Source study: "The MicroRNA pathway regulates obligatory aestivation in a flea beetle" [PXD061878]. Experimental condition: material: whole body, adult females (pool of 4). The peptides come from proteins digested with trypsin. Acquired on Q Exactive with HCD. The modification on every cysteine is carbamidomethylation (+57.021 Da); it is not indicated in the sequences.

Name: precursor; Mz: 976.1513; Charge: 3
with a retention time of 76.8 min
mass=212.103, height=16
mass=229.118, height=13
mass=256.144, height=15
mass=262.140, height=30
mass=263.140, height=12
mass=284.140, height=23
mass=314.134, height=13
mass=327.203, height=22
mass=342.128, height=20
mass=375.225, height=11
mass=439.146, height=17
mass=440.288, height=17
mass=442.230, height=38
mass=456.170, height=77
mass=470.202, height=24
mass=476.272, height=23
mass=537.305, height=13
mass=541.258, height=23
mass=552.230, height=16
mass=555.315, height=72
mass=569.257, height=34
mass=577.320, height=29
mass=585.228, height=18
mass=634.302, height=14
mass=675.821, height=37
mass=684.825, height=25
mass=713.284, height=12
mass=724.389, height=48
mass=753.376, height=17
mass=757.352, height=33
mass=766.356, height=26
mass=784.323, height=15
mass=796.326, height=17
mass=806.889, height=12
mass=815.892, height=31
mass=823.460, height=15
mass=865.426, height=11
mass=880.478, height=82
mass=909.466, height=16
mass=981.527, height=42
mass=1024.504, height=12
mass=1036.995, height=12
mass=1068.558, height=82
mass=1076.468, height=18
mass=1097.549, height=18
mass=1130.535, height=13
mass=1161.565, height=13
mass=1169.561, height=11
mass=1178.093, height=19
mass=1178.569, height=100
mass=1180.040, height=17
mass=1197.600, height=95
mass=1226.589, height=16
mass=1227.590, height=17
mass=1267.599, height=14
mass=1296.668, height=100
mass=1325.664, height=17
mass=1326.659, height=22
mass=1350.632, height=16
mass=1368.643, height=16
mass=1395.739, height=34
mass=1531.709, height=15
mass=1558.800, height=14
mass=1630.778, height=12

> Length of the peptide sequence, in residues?
A total of 27 residues.

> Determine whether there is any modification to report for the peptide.
Negative.

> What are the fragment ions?
y12 = 1296.668; y11 = 1197.600; y8 = 880.478; y10 = 1068.558; b5 = 555.315; y6 = 724.389; y9 = 981.527; b4 = 442.230; b13-H2O 2+ = 675.821; y13 = 1395.739; b14-H2O 2+ = 757.352; b15 2+ = 815.892; y2 = 262.140; y5 = 577.320; b14 2+ = 766.356; b13 2+ = 684.825; int PWGE = 470.202; int PW = 284.140; y4 = 476.272; int PTK = 327.203; int PWGED = 585.228; int PTKI = 440.288; b13 = 1368.643; b13-H2O = 1350.632; int PW-CO = 256.144; b14 = 1531.709; y7 = 823.460; b12 = 1267.599; y14 = 1558.800; b12 2+ = 634.302; b3 = 314.134; int VE = 229.118; b5-H2O = 537.305; b15 = 1630.778; b15-H2O 2+ = 806.889; int YV = 263.140; b9 = 1024.504; b16 2+ = 865.426; y3 = 375.225

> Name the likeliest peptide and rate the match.
DPTKIPWGEDGATYVVESTGVFTTIDK
Confidence: 0.99

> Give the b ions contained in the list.
b3, b4, b5, b9, b12, b13, b14, b15 and b16.

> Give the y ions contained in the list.
y2, y3, y4, y5, y6, y7, y8, y9, y10, y11, y12, y13 and y14.